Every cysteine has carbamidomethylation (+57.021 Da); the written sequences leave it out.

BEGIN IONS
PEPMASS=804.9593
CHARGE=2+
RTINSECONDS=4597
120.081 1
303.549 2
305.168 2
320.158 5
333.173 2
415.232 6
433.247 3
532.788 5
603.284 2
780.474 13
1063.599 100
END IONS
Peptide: AFTLIPADAPLPAVGR 0.90
Chemical formula: C75H121N19O20
Monoisotopic mass: 1607.9035 Da
Bonds covered: 4 of 15
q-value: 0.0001
Species: Chlamydomonas reinhardtii
Observed mass: 1607.904 Da
Order taken from the database: A1-T3, P6-D8, A9-R16
Annotated peaks: 780.474 y8+; 1063.599 y11+; 320.158 b3+; 433.247 b4+; 415.232 b4-H2O+; 120.081 immonium F

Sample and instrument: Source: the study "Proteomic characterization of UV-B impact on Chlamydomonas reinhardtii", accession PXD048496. Species sampled: Chlamydomonas reinhardtii. Recorded for this sample: material: cells, membrane-enriched pellet; treatment: control (UV-B blocked); time: 16 h; medium: High Salt Medium. Peptides were generated by digestion with trypsin. Spectrometer: Q Exactive HF.